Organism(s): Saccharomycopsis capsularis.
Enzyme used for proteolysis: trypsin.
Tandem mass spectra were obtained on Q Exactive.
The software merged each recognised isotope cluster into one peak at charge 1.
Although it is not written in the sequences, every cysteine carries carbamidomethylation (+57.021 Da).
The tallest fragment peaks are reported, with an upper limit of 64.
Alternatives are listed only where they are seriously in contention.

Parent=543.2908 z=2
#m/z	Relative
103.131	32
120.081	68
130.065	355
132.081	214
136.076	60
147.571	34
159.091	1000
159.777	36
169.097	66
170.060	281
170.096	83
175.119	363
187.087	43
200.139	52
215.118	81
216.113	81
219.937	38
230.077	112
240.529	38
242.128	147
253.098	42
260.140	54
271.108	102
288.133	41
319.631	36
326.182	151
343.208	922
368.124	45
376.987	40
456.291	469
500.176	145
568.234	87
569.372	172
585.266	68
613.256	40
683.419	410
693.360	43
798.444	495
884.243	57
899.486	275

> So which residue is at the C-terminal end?
It is arginine (R).

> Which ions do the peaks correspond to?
{"y1": 175.119, "y3": 343.208, "y4": 456.291, "y5": 569.372, "y6": 683.419, "y7": 798.444, "y8": 899.486, "b2": 288.133, "y3-NH3": 326.182, "b4-NH3": 500.176, "b5-NH3": 613.256, "a2": 260.140, "internal PA": 169.097, "internal DN": 230.077, "immonium W": 159.091}

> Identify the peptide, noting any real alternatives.
WTDNLLPAR - 0.99

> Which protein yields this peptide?
Ribosomal 40S subunit protein S22A (DASC09_018380, A0AAV5QK37, Saccharomycopsis crataegensis), residues 89 to 97; the same sequence is also encoded elsewhere (other genes: 1).

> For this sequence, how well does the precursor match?
The theoretical m/z is 543.2905, which gives an error of +0.5 ppm.

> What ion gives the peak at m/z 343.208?
Assignment for m/z 343.208: y3, i.e. the last 3 residues (PAR), charge 1+.

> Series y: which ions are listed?
y1, y3, y4, y5, y6, y7 and y8.